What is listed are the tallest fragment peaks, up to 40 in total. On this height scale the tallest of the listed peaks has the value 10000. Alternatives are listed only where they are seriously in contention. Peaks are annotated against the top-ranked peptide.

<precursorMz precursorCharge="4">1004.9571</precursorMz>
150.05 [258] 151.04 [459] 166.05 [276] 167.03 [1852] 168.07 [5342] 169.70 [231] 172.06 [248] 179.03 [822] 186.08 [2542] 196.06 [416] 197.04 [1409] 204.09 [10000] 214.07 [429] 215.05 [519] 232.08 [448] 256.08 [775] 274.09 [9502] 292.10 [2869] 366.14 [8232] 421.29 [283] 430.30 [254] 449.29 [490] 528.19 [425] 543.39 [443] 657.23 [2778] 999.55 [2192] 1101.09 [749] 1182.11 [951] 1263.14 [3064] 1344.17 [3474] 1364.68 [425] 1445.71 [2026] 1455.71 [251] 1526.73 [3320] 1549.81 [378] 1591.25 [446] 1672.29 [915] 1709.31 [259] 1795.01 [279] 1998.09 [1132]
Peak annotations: 430.30 -> y(4) | 543.39 -> y(5) | 449.29 -> b(4) | 421.29 -> a(4) | 168.07 -> HexNAc-2H2O oxonium | 186.08 -> HexNAc-H2O oxonium | 204.09 -> HexNAc oxonium | 274.09 -> NeuAc-H2O oxonium | 292.10 -> NeuAc oxonium | 366.14 -> HexHexNAc oxonium | 528.19 -> Hex2HexNAc oxonium | 657.23 -> HexHexNAcNeuAc oxonium | 999.55 -> Y1 2+ | 1101.09 -> Y2 2+ | 1182.11 -> Y3 2+ | 1263.14 -> Y4 2+ | 1344.17 -> Y5 2+ | 1795.01 -> Y0 | 1998.09 -> Y1
Matches:
* VVLHPNYSQVDIGLIK plus an N-glycan near 2222 Da; its composition is open (confidence 90%)

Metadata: Sample details: material: plasma. Proteolysis: trypsin. The fragments were produced by HCD.